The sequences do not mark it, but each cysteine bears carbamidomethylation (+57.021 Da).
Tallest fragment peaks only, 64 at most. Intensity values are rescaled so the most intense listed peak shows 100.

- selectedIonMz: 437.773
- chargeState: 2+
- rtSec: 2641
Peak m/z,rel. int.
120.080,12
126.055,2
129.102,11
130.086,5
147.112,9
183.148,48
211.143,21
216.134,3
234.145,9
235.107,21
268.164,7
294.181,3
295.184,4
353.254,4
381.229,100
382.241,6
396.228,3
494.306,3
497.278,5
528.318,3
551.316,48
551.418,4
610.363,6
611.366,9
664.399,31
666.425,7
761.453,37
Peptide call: IPIGIFSK
Certainty: almost certain, 99%
Not ruled out: none
PTMs: none
Monoisotopic mass: 873.5324 Da
Backbone bonds with an ion: 5 of 7
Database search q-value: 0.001
Species: Caenorhabditis elegans
Observed mass: 873.531 Da
Ions assigned: 147.112 [y1]; 234.145 [y2]; 551.316 [y5]; 664.399 [y6]; 761.453 [y7]; 381.229 [y7++]; 211.143 [b2]; 129.102 [y1-H2O]; 130.086 [y1-NH3]; 216.134 [y2-H2O]; 183.148 [a2]; 235.107 [internal FS]; 268.164 [internal PIG]; 528.318 [internal PIGIF]; 120.080 [immonium F]

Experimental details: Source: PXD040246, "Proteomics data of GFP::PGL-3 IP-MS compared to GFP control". Sample origin: Caenorhabditis elegans. Conditions of this sample: material: embryos; treatment: heat stress (26 °C); extract: GFP-Trap immunoprecipitation. The protease used was trypsin. The spectra come from Orbitrap Exploris 480, and fragmentation was by HCD.